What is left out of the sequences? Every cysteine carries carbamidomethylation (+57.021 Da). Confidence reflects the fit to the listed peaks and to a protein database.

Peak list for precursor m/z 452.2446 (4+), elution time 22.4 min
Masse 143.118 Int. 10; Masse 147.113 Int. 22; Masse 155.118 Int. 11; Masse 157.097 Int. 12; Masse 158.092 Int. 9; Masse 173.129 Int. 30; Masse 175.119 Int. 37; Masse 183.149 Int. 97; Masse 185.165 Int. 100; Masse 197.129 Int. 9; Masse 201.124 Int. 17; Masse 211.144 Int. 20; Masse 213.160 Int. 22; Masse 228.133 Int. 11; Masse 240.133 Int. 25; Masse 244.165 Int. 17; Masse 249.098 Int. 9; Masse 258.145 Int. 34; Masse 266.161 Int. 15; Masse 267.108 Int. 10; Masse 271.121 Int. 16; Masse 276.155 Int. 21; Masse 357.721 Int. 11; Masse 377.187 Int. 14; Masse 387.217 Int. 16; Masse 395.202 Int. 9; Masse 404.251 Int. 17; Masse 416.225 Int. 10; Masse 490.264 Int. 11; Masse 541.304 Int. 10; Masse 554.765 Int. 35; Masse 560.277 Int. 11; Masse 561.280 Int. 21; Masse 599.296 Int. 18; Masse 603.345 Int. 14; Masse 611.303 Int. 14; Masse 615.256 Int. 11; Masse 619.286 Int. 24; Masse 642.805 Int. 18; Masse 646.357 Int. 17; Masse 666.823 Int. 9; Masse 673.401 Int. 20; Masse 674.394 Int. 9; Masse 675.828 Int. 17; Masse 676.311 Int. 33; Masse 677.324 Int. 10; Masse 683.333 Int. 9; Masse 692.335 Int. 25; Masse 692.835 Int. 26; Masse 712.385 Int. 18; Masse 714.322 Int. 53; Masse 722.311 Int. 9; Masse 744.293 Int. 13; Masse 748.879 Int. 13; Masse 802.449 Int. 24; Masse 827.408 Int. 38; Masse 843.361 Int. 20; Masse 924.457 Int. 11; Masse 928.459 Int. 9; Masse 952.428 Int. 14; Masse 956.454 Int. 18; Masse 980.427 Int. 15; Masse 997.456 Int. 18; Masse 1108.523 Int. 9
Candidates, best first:
* IVPIVMRPDDEHKEK | secure, 99%
Modified residues: none
Monoisotopic mass: 1804.9506 Da
Matched intensity: 30%
Cleavages seen: 9 of 14
Protein match: Trehalose phosphorylase (MMYC01_207158, A0A175W0C2)
Protein positions: 279-293
Protein's organism: Madurella mycetomatis
Precursor neutral mass: 1804.949 Da
Termini: one end was not made by the enzyme
Peak identities:
y1+ +K: 147.113
y2+ +E: 276.155
y3+ +K: 404.251
y4+ +H: 541.304
y8+: 997.456
y10++ +MR: 642.805
y11++ +V: 692.335
y12++ +I: 748.879
b2+ +IV: 213.160
y2-H2O+: 258.145
y8-NH3+: 980.427
y11-H2O++: 683.333
a2+: 185.165
internal VMR: 387.217
internal EHK: 395.202
internal PDDEHK: 722.311
y11++ isotope: 692.835

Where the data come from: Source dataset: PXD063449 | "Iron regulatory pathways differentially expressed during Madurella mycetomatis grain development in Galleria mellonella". Species sampled: Madurella mycetomatis. The digesting enzyme was trypsin. Instrument and fragmentation method: Q Exactive, HCD.